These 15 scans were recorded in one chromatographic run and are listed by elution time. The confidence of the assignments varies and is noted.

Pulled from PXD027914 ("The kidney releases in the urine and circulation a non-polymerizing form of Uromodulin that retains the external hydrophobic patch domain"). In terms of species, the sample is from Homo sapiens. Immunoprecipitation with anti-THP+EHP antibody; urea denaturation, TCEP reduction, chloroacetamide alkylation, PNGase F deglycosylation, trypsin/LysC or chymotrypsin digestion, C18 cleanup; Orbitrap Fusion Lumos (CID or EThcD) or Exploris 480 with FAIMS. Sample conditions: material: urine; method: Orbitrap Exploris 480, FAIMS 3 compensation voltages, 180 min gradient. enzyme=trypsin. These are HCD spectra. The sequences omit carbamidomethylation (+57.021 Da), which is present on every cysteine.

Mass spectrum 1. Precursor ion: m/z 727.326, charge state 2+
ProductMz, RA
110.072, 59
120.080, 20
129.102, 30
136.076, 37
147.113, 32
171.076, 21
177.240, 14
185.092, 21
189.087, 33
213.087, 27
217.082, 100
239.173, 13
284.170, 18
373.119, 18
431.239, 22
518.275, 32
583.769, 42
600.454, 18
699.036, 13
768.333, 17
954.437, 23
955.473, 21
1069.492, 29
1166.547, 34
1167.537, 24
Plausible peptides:
- TDAPDCYLSFHK [secure]
Marked peaks: 110.072 Imm-H, 120.080 Imm-F, 129.102 y1-H2O+, 136.076 Imm-Y, 147.113 y1+, 185.092 internal PD-CO, 189.087 a2+, 213.087 internal PD, 217.082 b2+, 284.170 y2+, 373.119 internal PDC, 431.239 y3+, 518.275 y4+, 583.769 y9++, 954.437 y7+, 1069.492 y8+, 1166.547 y9+

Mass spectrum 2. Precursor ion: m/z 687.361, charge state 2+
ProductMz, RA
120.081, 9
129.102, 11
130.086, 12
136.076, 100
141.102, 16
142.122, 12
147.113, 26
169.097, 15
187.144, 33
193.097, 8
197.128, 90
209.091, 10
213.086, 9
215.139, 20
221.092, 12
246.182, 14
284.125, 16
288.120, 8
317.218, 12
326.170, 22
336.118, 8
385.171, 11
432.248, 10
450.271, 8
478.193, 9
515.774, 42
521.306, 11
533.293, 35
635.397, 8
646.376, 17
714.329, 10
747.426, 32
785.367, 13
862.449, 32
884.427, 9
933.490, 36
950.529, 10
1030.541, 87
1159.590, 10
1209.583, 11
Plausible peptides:
- LTEPADTITDAVK [secure]
Marked peaks: 129.102 y1-H2O+, 130.086 y1-NH3+, 141.102 internal PA-CO, 147.113 y1+, 169.097 internal PA, 187.144 a2+, 197.128 b2-H2O+, 215.139 b2+, 246.182 y2+, 284.125 internal PAD, 288.120 internal ADT, 317.218 y3+, 326.170 b3-H2O+, 385.171 internal PADT, 432.248 y4+, 515.774 y10++, 533.293 y5+, 646.376 y6+, 747.426 y7+, 862.449 y8+, 933.490 y9+, 1030.541 y10+, 1159.590 y11+

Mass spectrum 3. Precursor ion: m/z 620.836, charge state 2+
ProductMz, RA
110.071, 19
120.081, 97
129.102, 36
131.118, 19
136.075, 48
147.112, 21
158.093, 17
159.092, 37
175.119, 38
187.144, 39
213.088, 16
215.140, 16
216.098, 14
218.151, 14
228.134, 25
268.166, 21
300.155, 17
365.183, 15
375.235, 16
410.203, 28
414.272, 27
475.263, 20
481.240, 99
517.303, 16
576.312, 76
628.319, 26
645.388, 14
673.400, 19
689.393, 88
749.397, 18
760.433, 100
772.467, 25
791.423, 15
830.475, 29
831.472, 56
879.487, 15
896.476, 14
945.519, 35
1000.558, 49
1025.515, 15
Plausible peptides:
- (pyro)-QAINAALTQATR [secure]
Marked peaks: 158.093 y1-NH3+, 175.119 y1+, 187.144 internal LT-CO, 215.140 internal LT, 228.134 internal IN, 268.166 a3+, 410.203 b4+, 475.263 y4+, 481.240 b5+, 576.312 y5+, 689.393 y6+, 749.397 b8-NH3+, 760.433 y7+, 831.472 y8+, 945.519 y9+

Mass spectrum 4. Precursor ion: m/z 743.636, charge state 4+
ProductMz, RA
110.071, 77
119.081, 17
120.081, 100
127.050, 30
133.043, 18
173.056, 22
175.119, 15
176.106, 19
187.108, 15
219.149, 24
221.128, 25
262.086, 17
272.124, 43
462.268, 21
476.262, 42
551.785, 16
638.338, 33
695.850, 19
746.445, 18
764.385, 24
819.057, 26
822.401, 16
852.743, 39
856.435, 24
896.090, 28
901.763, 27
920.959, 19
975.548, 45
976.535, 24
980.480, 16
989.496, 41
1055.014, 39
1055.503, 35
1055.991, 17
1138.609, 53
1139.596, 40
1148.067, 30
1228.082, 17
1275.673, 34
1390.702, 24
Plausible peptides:
- TPEPRPSLSHLLSQYYGAGVARDPGFR [uncertain]
Marked peaks: 110.071 Imm-H, 120.081 Imm-F, 175.119 y1+, 476.262 y4+, 551.785 b10++, 822.401 y15++, 1390.702 b26-NH3++

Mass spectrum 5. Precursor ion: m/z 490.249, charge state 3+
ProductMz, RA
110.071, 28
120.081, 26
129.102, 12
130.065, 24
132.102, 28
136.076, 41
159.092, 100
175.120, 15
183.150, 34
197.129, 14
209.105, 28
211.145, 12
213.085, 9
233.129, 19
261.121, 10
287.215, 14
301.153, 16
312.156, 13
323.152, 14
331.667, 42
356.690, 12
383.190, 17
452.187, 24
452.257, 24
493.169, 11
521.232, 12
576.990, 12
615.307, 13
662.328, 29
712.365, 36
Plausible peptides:
- DPVASSLSPYFGTK [probable]
Marked peaks: 120.081 Imm-F, 129.102 y1-H2O+, 136.076 Imm-Y, 213.085 b2+, 312.156 b3+, 356.690 y6++, 383.190 b4+, 452.257 y4+, 615.307 y5+, 712.365 y6+

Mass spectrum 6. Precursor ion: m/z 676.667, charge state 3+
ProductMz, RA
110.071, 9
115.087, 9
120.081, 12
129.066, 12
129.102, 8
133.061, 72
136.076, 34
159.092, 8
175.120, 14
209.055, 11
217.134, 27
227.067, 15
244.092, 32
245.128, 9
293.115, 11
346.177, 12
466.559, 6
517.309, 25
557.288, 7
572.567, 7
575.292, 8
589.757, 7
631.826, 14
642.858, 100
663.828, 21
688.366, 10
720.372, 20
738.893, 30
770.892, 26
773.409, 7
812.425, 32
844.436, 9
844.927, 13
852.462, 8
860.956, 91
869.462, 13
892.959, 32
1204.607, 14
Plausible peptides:
- DQPFTILYRDM(ox)DVVSGR [probable]
Marked peaks: 120.081 Imm-F, 136.076 Imm-Y, 175.120 y1+, 227.067 b2-NH3+, 244.092 b2+, 346.177 internal PFT, 517.309 y5+, 631.826 y11-CH4SO++, 663.828 y11++, 720.372 y12++, 738.893 y13-CH4SO++, 770.892 y13++, 812.425 y14-CH4SO++, 844.436 y14++, 860.956 y15-CH4SO++, 892.959 y15++

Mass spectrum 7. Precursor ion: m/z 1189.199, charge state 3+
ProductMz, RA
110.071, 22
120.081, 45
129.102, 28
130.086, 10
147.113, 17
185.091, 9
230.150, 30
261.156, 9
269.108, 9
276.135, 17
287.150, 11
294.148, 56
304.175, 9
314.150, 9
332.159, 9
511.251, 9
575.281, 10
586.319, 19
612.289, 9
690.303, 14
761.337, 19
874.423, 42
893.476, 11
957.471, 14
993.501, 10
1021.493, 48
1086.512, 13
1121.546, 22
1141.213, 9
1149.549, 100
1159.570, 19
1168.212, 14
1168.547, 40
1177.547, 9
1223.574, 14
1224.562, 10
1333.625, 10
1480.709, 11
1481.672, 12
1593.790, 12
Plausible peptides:
- HMHFDGTDYGTLLSQQM(ox)GMVYALDHDPVENK [outside chance]
- HMHFDGTDYGTLLSQQMGM(ox)VYALDHDPVENK [outside chance]
- HM(ox)HFDGTDYGTLLSQQMGMVYALDHDPVENK [outside chance]
Marked peaks, taking the likeliest candidate: 110.071 Imm-H, 120.081 Imm-F, 129.102 y1-H2O+, 130.086 y1-NH3+, 147.113 y1+, 261.156 y2+, 269.108 b2+, 586.319 y5+

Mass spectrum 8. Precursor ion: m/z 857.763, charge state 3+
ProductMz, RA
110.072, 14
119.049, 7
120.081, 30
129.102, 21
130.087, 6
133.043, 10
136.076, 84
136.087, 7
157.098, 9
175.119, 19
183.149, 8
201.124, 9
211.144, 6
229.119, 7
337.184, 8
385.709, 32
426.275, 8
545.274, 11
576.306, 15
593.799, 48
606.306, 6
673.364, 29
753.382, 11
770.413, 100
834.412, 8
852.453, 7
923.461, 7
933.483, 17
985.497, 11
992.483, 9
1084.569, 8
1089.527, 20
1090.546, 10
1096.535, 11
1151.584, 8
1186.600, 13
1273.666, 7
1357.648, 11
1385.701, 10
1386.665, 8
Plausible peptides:
- APFQLHSAALDFSPPGTEVSALCR [probable]
Marked peaks: 110.072 Imm-H, 120.081 Imm-F, 133.043 Imm-C(cam), 175.119 y1+, 545.274 y10++, 576.306 b11++, 593.799 y11++, 606.306 y5+, 834.412 y7+, 852.453 b8+, 923.461 b9+, 992.483 y9+, 1089.527 y10+, 1151.584 b11+, 1186.600 y11+, 1385.701 b13+

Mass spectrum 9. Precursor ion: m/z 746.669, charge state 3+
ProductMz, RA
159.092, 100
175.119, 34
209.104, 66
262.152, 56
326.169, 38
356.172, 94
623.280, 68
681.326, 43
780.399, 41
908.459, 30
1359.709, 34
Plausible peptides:
- AHFPLDVQWNDLDYM(ox)DSR [probable]
Marked peaks: 159.092 Imm-W, 175.119 y1+, 209.104 b2+, 262.152 y2+, 326.169 internal PLD, 356.172 b3+, 623.280 y5-CH4SO+, 681.326 b6+, 780.399 b7+, 908.459 b8+

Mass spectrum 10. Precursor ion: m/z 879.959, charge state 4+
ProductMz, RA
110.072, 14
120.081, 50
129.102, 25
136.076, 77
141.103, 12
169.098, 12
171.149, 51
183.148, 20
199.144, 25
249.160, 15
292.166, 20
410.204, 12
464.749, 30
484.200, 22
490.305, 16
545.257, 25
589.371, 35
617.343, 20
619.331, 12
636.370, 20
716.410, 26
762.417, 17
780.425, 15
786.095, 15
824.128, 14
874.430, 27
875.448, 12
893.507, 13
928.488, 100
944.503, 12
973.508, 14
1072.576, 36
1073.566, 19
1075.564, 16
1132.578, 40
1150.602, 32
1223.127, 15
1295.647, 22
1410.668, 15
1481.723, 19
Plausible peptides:
- VVYKVPEEQPPNTLIGSLAADYGFPDVGHLYK [probable]
Marked peaks: 110.072 Imm-H, 120.081 Imm-F, 129.102 y1-H2O+, 136.076 Imm-Y, 171.149 a2+, 199.144 b2+, 292.166 y2-H2O+, 410.204 internal PPNT, 464.749 y8++, 490.305 b4+, 589.371 b5+, 617.343 y5+, 636.370 internal PPNTLI, 716.410 y6+, 875.448 precursor-H2O++++, 928.488 y8+, 944.503 b8+, 1072.576 b9+, 1075.564 y9+, 1132.578 y10+, 1223.127 y23++, 1295.647 y11+, 1410.668 y12+, 1481.723 y13+

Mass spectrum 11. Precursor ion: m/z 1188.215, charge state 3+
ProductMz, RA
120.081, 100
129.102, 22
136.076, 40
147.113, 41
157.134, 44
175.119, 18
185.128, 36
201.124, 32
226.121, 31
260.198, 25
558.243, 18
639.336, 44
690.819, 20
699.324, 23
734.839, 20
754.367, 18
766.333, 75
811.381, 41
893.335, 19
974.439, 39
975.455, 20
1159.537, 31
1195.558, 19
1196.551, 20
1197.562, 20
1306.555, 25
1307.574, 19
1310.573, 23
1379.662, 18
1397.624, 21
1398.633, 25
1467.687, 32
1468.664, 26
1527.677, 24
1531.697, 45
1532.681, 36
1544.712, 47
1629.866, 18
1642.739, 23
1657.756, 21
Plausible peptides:
- ALLSVMDDHNVDSFISLSSPQM(ox)GQYGDTDYLK [probable]
Marked peaks: 120.081 Imm-F, 129.102 y1-H2O+, 136.076 Imm-Y, 147.113 y1+, 157.134 a2+, 185.128 b2+, 201.124 internal LS, 226.121 internal PQ, 260.198 y2+, 639.336 y5+, 690.819 b13-NH3++, 699.324 b13++, 754.367 y6+, 766.333 y13++, 811.381 y7+, 974.439 y8+, 1159.537 y10+, 1195.558 b11+, 1306.555 y11+, 1397.624 b13+, 1398.633 b13+ iso1, 1467.687 y13-CH4SO+, 1527.677 b14-NH3+, 1531.697 y13+, 1544.712 b14+

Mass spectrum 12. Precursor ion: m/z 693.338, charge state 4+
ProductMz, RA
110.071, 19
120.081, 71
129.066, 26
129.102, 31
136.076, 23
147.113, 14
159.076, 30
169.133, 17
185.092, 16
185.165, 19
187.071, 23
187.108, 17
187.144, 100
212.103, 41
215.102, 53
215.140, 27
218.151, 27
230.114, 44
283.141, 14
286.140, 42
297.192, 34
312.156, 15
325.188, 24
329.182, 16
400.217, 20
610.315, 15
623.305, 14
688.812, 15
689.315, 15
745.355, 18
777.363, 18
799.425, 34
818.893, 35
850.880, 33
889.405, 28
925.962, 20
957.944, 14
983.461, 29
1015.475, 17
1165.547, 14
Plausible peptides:
- GATIVDALDTLFIM(ox)EM(ox)KHEFEEAK [probable]
Marked peaks: 110.071 Imm-H, 120.081 Imm-F, 129.066 b2+, 129.102 y1-H2O+, 147.113 y1+, 159.076 internal DA-CO, 187.071 internal DA, 187.108 internal VD-CO, 187.144 internal TI-CO, 212.103 b3-H2O+, 215.102 internal VD, 215.140 internal TI, 218.151 y2+, 230.114 b3+, 286.140 internal VDA, 312.156 y5++, 325.188 b4-H2O+, 329.182 y3-H2O+, 610.315 b7-H2O+, 623.305 y5+, 818.893 y13-CH4SO++, 850.880 y13++, 889.405 y7+, 983.461 y16-CH4SO++, 1015.475 y16++

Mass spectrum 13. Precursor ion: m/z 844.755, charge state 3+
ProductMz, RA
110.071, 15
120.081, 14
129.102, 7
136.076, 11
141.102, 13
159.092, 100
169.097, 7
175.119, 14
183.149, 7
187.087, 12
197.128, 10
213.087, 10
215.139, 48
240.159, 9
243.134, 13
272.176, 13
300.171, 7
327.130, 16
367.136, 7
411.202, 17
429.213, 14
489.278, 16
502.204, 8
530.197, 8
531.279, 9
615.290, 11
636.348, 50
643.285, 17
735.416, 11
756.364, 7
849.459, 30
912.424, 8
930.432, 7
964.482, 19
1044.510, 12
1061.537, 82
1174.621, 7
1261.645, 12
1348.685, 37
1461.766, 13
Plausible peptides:
- ELWLYDNHISSLPDNVFSNLR [secure]
Marked peaks: 110.071 Imm-H, 120.081 Imm-F, 136.076 Imm-Y, 159.092 Imm-W, 175.119 y1+, 213.087 internal PD, 215.139 a2+, 243.134 b2+, 272.176 internal LW-CO, 300.171 internal LW, 327.130 internal PDN, 367.136 internal DNH, 411.202 b3-H2O+, 429.213 b3+, 489.278 y4+, 530.197 internal YDNH, 636.348 y5+, 735.416 y6+, 849.459 y7+, 964.482 y8+, 1044.510 y9-NH3+, 1061.537 y9+, 1174.621 y10+, 1261.645 y11+, 1348.685 y12+, 1461.766 y13+

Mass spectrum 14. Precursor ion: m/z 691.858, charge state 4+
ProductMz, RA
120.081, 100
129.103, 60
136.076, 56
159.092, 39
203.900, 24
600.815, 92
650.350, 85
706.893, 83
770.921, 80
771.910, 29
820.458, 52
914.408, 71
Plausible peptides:
- SATLM(ox)VYEDVVQIVSGFQGARPQPR [uncertain]
Marked peaks: 120.081 Imm-F, 136.076 Imm-Y, 600.815 y11++, 650.350 y12++, 706.893 y13++, 770.921 y14++, 820.458 y15++

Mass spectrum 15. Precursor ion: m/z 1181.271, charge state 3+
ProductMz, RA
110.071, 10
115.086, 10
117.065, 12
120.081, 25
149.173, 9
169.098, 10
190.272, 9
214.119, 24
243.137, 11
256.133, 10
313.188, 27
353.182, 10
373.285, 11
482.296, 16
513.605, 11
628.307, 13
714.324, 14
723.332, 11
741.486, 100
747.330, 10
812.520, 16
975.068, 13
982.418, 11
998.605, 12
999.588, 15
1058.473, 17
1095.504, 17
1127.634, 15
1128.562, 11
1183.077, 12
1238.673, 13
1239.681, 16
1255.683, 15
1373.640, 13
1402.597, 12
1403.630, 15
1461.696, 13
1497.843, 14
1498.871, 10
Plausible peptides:
- VNVLDSNDNSPAFAESSLALEIQEDAAPGTLLIK [probable]
Marked peaks: 120.081 Imm-F, 169.098 internal PA, 214.119 b2+, 313.188 b3+, 373.285 y3+, 482.296 internal PGTLL, 741.486 y7+, 812.520 y8+, 998.605 y10+, 1058.473 b10+, 1127.634 y11+, 1238.673 y12-NH3+, 1239.681 y12-NH3+ iso1, 1255.683 y12+, 1373.640 b13+, 1497.843 y14+